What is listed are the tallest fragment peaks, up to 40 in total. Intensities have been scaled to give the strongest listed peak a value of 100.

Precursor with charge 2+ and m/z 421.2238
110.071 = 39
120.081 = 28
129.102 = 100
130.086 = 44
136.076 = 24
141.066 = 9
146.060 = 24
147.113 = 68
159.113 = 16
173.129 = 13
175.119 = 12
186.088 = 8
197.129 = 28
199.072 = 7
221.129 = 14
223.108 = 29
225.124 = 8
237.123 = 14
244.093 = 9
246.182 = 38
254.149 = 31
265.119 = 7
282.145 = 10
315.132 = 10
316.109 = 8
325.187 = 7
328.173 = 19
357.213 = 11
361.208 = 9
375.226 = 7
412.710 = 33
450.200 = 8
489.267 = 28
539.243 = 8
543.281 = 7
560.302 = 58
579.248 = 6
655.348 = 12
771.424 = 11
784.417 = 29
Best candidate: GE(-18.01)LANEVK
Reliability: 85%
Modified residues: dehydration on E2
Molecular formula: C36H60N10O13
Theoretical neutral mass: 840.4341 Da
Precursor error: -1.3 ppm
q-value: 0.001
Protein match: Myosin-9 (MYH9, P35579)
Residues: 1227-1234
Species: Homo sapiens
Observed mass: 840.433 Da
Interpreted peaks: 129.102 (y1-H2O); 130.086 (y1-NH3); 141.066 (a2); 147.113 (y1); 186.088 (int(AN)); 197.129 (int(E(-18.01)L-CO)); 225.124 (int(E(-18.01)L)); 244.093 (int(NE)); 246.182 (y2); 254.149 (a3); 282.145 (b3); 315.132 (int(ANE)); 357.213 (y3-H2O); 375.226 (y3); 412.710 (parent-NH3++); 450.200 (b5-NH3); 489.267 (y4); 543.281 (y5-NH3); 560.302 (y5); 579.248 (b6-NH3); 784.417 (y7)

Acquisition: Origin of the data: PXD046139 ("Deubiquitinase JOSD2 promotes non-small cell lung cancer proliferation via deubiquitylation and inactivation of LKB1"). Source species: Homo sapiens. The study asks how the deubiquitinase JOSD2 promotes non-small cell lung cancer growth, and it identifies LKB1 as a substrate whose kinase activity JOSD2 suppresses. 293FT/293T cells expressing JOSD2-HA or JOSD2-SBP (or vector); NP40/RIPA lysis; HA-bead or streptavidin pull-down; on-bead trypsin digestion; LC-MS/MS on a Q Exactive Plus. Sample details: material: cell lysate affinity pull-down. The sample was digested using trypsin. MS instrument: Q Exactive Plus | fragmentation: HCD.